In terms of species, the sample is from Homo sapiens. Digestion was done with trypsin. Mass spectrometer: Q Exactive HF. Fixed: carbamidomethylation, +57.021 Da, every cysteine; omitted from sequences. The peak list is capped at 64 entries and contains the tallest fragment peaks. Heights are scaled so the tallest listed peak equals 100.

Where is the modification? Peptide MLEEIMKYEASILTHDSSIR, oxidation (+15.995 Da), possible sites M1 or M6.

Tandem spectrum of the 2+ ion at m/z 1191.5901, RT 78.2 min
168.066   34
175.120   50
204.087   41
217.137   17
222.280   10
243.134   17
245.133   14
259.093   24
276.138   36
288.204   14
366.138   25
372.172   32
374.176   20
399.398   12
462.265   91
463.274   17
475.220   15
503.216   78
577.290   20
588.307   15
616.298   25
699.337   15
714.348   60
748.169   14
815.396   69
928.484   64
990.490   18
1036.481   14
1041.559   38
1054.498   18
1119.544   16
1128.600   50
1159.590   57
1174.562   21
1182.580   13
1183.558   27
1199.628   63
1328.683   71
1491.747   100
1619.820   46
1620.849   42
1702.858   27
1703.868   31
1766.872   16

Agreement with b3 at 374.176, b4 at 503.216 and b5 at 616.298 is found for M6 but not for M1. Position of the modification: M6. Written out: MLEEIM(ox)KYEASILTHDSSIR.

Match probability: 99%
Peak assignments: 175.12 (y1) | 217.14 (a2) | 243.13 (int. LE) | 245.13 (b2) | 259.09 (int. EE) | 276.14 (int. M(ox)K) | 288.20 (y2) | 374.18 (b3) | 462.27 (y4) | 475.22 (a4) | 503.22 (b4) | 577.29 (y5) | 588.31 (a5) | 616.30 (b5) | 699.34 (b6-CH4SO) | 714.35 (y6) | 815.40 (y7) | 928.48 (y8) | 990.49 (b8-CH4SO) | 1036.48 (b8-H2O) | 1041.56 (y9) | 1054.50 (b8) | 1119.54 (b9-CH4SO) | 1128.60 (y10) | 1159.59 (precursor-CH4SO^2) | 1182.58 (precursor-H2O^2) | 1183.56 (b9) | 1199.63 (y11) | 1328.68 (y12) | 1491.75 (y13) | 1619.82 (y14) | 1766.87 (y15)